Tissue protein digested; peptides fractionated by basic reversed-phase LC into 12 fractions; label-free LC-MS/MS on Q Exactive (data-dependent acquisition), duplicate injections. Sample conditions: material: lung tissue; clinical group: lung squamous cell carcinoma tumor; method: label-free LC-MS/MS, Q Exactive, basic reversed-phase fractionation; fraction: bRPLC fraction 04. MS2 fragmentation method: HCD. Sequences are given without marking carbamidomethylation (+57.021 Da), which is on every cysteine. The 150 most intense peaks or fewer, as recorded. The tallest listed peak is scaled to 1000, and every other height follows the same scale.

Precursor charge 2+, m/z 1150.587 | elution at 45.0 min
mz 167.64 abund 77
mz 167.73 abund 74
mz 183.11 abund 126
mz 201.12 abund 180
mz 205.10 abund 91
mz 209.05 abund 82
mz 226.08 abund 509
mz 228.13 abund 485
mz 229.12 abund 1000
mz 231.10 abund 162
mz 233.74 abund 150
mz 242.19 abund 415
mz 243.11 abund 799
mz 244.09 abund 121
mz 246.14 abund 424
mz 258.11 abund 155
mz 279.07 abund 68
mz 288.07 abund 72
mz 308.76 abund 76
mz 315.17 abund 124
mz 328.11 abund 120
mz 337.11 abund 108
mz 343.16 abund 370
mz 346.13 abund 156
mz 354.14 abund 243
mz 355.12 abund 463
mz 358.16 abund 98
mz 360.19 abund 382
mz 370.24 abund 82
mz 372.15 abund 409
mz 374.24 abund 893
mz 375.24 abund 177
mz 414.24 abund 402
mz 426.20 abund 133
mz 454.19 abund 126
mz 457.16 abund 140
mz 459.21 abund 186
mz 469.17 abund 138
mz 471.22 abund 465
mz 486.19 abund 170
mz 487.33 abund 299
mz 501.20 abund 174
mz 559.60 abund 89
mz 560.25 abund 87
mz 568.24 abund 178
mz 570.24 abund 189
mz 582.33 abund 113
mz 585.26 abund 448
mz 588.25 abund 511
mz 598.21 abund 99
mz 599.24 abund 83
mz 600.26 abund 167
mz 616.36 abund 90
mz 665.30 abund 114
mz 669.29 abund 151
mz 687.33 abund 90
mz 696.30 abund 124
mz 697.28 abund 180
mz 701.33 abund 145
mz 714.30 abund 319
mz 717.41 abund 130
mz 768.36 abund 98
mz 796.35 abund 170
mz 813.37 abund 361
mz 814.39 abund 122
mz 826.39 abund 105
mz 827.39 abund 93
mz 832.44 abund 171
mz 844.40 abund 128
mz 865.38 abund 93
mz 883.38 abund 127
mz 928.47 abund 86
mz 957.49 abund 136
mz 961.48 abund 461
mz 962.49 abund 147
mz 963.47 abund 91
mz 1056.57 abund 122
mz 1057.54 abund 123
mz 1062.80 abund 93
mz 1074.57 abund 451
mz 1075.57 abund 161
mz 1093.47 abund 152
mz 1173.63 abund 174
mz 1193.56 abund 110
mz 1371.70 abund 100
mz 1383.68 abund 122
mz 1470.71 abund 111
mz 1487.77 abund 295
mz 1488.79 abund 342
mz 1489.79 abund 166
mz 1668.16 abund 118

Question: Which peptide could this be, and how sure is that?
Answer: VENQENVSNLVIEDTELKQV, 99%

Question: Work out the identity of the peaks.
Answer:
m/z 229.12: b2
m/z 374.24: y3
m/z 228.13: y2-H2O
m/z 471.22: b4
m/z 961.48: y8
m/z 1074.57: y9
m/z 246.14: y2
m/z 372.15: internal ENQ
m/z 414.24: internal VSNL
m/z 343.16: b3
m/z 813.37: b7
m/z 714.30: b6
m/z 487.33: y4
m/z 1487.77: y13
m/z 459.21: internal IEDT
m/z 697.28: b6-NH3
m/z 201.12: a2
m/z 375.24: y3+i
m/z 501.20: internal ENQE
m/z 1173.63: y10
m/z 832.44: y7
m/z 486.19: internal NQEN
m/z 796.35: b7-NH3
m/z 600.26: b5
m/z 1075.57: y9+i
m/z 346.13: internal EDT
m/z 962.49: y8+i
m/z 717.41: y6
m/z 883.38: b8-NH3
m/z 454.19: b4-NH3
m/z 315.17: a3
m/z 696.30: b6-H2O
m/z 1057.54: y9-NH3
m/z 1056.57: y9-H2O
m/z 328.11: internal EDT-H2O
m/z 358.16: internal IED
m/z 616.36: y5
m/z 370.24: internal LKQ

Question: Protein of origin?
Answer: Adenylyl cyclase-associated protein 1 (CAP1, Q01518), residues 331 to 350.

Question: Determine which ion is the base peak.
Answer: m/z 229.12 corresponds to b2, i.e. the first 2 residues (VE), charge 1+.